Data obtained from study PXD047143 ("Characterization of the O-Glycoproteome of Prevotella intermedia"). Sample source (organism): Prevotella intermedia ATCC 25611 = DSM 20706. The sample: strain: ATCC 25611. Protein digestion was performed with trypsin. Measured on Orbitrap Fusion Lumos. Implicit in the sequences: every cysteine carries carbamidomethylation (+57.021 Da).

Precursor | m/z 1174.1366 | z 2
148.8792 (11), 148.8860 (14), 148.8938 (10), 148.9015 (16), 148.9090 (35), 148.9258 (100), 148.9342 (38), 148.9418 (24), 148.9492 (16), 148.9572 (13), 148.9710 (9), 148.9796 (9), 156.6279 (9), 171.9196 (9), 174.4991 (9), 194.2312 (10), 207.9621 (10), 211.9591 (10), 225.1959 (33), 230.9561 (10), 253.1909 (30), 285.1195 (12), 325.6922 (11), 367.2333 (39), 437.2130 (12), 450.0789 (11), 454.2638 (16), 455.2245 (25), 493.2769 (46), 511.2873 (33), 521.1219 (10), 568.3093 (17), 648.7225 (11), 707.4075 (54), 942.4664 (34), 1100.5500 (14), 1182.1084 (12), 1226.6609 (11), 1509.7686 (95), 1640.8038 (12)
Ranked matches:
1. [Delta:H(2)C(2)]-IINSGLTIPALQGTPYYQPFK | low, 40%
Neutral mass: 2346.259 Da
Fragment matches:
- a(2), 225.1959
- b(2), 253.1909
- b(3), 367.2333
- b(4), 454.2638
- b(5)-H2O, 493.2769
- b(5), 511.2873
- internal-PALQGT, 568.3093
- b(7)-H2O, 707.4075
- y(7), 942.4664
- y(9), 1100.5500
- y(13), 1509.7686